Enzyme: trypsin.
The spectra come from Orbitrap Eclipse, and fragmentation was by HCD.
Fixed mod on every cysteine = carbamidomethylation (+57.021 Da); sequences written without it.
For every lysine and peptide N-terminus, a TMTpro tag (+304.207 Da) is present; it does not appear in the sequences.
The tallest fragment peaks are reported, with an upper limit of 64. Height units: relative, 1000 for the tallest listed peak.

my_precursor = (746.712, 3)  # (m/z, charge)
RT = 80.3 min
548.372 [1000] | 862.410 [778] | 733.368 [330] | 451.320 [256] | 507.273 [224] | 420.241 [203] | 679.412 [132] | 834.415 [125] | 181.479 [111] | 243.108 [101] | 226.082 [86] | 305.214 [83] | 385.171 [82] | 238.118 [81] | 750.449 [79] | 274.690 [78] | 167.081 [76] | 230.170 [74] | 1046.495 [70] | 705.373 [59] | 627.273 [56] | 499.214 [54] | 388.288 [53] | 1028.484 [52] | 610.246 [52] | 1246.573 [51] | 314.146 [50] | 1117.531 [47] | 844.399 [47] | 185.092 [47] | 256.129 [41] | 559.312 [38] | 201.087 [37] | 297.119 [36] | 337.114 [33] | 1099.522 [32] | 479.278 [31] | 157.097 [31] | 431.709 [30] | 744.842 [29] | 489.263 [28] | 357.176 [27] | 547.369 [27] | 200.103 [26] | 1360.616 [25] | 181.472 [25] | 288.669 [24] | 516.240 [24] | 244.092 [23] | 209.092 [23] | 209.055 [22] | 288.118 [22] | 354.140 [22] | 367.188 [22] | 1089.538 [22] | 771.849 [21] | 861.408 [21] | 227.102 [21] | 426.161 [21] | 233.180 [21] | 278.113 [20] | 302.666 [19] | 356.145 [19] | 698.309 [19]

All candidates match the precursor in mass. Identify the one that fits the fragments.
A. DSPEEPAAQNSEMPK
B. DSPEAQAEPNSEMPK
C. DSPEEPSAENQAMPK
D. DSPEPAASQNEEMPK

Best fit: C

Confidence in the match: very strong
Peak identities: 548.372 (y2); 862.410 (b5); 733.368 (b4); 451.320 (y1); 507.273 (b2); 420.241 (b1); 679.412 (y3); 834.415 (a5); 243.108 (internal NQ); 226.082 (internal EN-H2O); 305.214 (tag ion); 385.171 (internal EPSA); 238.118 (internal PSA-H2O); 750.449 (y4); 274.690 (y2++); 167.081 (internal SP-H2O); 1046.495 (b7); 705.373 (a4); 627.273 (internal PSAENQ); 499.214 (internal PSAEN); 1028.484 (b7-H2O); 1246.573 (b9); 314.146 (internal NQA); 1117.531 (b8); 844.399 (b5-H2O); 185.092 (internal SP); 256.129 (internal PSA); 201.087 (internal AE); 1099.522 (b8-H2O); 479.278 (a2); 157.097 (internal SP-CO); 489.263 (b2-H2O); 200.103 (internal QA); 1360.616 (b10); 244.092 (internal EN); 209.092 (internal PE-H2O); 288.118 (internal SAE); 1089.538 (a8); 227.102 (internal PE); 356.145 (internal PEE)